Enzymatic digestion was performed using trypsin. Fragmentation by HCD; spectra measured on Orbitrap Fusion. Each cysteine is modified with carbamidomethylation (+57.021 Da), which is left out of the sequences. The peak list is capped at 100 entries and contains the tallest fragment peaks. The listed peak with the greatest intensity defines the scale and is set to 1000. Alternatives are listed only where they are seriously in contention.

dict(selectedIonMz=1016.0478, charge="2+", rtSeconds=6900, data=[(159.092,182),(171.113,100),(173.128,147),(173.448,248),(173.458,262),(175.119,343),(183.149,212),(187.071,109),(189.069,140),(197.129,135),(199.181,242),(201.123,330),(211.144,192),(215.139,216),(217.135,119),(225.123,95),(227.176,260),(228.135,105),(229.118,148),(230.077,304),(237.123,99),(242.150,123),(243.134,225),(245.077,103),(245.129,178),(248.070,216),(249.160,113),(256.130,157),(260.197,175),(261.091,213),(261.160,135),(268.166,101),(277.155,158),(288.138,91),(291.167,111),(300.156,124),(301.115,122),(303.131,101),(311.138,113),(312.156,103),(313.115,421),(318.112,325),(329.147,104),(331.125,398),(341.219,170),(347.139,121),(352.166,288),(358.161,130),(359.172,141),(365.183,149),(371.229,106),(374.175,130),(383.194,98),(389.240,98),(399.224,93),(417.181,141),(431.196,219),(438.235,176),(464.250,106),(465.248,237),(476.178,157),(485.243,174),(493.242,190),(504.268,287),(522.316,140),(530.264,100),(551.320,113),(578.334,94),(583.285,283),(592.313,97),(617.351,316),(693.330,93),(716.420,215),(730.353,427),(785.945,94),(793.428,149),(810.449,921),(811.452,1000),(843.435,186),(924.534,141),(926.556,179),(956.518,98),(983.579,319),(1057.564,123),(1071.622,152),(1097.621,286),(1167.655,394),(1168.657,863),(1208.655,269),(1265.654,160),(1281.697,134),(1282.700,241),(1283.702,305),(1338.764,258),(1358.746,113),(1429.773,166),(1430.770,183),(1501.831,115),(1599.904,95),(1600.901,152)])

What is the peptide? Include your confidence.
VGMELYLQNGPIVIDEIK
Assignment confidence: very high, 99%

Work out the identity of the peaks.
  260.197 y2
  389.240 y3
  504.268 y4
  617.351 y5
  716.420 y6
  926.556 y8
  983.579 y9
  1097.621 y10
  1338.764 y12
  1501.831 y13
  288.138 b3
  417.181 b4
  530.264 b5
  693.330 b6
  371.229 y3-H2O
  1208.655 y11-NH3